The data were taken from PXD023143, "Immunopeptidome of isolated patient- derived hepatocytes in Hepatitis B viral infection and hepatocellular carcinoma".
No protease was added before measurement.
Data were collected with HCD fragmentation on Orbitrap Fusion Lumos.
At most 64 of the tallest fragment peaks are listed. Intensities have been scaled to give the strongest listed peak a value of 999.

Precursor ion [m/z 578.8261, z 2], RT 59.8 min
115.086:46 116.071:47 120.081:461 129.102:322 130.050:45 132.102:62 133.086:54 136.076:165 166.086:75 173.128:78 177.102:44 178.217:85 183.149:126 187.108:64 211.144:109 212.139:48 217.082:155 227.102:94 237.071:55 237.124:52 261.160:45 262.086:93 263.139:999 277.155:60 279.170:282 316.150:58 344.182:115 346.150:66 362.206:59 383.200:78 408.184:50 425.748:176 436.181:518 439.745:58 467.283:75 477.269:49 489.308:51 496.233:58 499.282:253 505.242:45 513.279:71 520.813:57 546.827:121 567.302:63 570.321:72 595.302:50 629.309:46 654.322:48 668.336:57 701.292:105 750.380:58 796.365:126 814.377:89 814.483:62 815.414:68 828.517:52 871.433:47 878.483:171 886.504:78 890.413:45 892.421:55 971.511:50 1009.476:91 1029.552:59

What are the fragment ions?
120.081	F immonium
132.102	y1+
136.076	Y immonium
212.139	b2-CH4SO+
261.160	y2-H2O+
279.170	y2+
383.200	b6++
439.745	b7++
489.308	y4+
513.279	b8++
546.827	precursor-CH4SO++
567.302	b4+
570.321	precursor-NH3++
668.336	b5+
814.483	b7-CH4SO+
878.483	b7+

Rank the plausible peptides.
KM[Oxidation]YKTPIFL
Estimated confidence: confident, 99%